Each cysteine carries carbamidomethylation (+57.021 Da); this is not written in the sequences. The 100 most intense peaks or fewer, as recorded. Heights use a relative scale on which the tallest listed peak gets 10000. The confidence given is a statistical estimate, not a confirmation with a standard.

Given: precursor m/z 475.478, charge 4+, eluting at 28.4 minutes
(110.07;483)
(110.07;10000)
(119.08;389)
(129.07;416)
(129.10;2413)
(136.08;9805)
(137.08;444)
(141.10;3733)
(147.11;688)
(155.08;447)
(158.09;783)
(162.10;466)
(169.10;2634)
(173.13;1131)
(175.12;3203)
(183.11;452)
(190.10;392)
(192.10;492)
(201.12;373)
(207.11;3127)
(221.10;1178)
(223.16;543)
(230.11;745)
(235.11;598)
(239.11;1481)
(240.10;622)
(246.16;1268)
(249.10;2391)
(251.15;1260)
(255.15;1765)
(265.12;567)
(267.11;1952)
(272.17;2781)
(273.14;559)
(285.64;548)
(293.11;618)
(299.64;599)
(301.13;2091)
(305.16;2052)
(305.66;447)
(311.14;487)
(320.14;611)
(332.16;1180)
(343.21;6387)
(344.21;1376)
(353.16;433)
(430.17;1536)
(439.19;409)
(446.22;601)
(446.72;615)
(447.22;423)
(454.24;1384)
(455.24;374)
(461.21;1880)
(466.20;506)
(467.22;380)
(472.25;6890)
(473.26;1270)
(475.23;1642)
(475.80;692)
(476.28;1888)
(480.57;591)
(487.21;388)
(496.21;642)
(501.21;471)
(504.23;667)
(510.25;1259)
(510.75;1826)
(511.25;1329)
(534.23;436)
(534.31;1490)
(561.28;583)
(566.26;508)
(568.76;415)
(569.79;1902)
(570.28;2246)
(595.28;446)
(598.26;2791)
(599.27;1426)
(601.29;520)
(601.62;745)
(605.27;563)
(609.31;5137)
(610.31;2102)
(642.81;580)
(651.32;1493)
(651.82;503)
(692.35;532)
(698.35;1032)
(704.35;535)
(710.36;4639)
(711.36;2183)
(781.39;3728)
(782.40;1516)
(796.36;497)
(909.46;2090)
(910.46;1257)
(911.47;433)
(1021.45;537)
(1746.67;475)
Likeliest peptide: PAYQ(+0.98)HYTQQATHEAPR (firm)
Modified residues: deamidation on Q4; Chemical formula: C83H119N25O27; Theoretical neutral mass: 1897.8707 Da; Matched intensity: 75%; Protein's organism: Homo sapiens; Precursor neutral mass: 1897.883 Da
Explained peaks:
* 110.07 = imm H
* 136.08 = imm Y
* 137.08 = imm Y isotope
* 141.10 = a2
* 158.09 = y1-NH3
* 169.10 = b2
* 175.12 = y1
* 207.11 = internal-AY-CO
* 221.10 = internal-TH-H2O
* 230.11 = internal-TQ
* 235.11 = internal-AY
* 239.11 = internal-TH
* 255.15 = y2-NH3
* 265.12 = internal-YT
* 267.11 = internal-Q(+0.98)H
* 272.17 = y2
* 273.14 = internal-HY-CO
* 293.11 = internal-YQ(+0.98)
* 299.64 = b5++
* 301.13 = internal-HY
* 305.16 = y5++
* 305.66 = y5++ isotope
* 332.16 = b3
* 343.21 = y3
* 344.21 = y3 isotope
* 430.17 = internal-YQ(+0.98)H
* 446.22 = y8-H2O++
* 446.72 = y8-NH3++
* 447.22 = y8-NH3++ isotope
* 454.24 = y4-H2O
* 455.24 = y8++
* 461.21 = b4
* 472.25 = y4
* 473.26 = y4 isotope
* 487.21 = b8-NH3++
* 501.21 = internal-AYQ(+0.98)H
* 510.25 = y9-H2O++
* 510.75 = y9-NH3++
* 511.25 = y9-NH3++ isotope
* 569.79 = y10++
* 598.26 = b5
* 599.27 = b5 isotope
* 609.31 = y5
* 610.31 = y5 isotope
* 642.81 = y11-NH3++
* 651.32 = y11++
* 692.35 = y6-H2O
* 710.36 = y6
* 711.36 = y6 isotope
* 781.39 = y7
* 782.40 = y7 isotope
* 909.46 = y8

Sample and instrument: The specimen is from Homo sapiens. Frag. method: HCD.